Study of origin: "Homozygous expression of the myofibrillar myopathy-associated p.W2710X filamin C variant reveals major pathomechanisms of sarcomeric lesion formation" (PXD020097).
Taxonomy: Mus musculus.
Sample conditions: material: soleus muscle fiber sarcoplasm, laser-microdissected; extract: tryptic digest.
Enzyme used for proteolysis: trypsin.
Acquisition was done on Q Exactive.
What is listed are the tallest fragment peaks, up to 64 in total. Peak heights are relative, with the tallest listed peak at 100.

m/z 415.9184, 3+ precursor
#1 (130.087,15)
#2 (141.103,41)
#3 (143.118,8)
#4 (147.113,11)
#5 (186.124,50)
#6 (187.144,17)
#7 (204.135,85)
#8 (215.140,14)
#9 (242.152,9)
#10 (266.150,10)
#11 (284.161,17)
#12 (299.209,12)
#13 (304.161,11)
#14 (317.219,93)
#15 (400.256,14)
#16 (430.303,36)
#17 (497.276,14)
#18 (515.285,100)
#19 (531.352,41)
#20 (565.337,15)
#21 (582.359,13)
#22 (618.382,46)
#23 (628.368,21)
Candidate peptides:
1) (cam)-KLTDISTIIGK 85%
2) another sequence or form 15%
Chemical formula: C55H100N14O18; Error: -0.5 ppm; Matched intensity: 88%; Bonds covered: 10 of 10; From protein: Titin (Ttn, A2ASS6); Species: Mus musculus; Residues whose order the peaks leave open: none
Peak identities: 515.285 [b4] | 317.219 [y3] | 204.135 [y2] | 186.124 [b1] | 618.382 [y6] | 141.103 [b2-H2O^2] | 531.352 [y5] | 430.303 [y4] | 628.368 [b5] | 187.144 [internal LT-CO] | 130.087 [y1-NH3] | 497.276 [b4-H2O] | 400.256 [b3] | 215.140 [internal LT] | 299.209 [b2] | 147.113 [y1]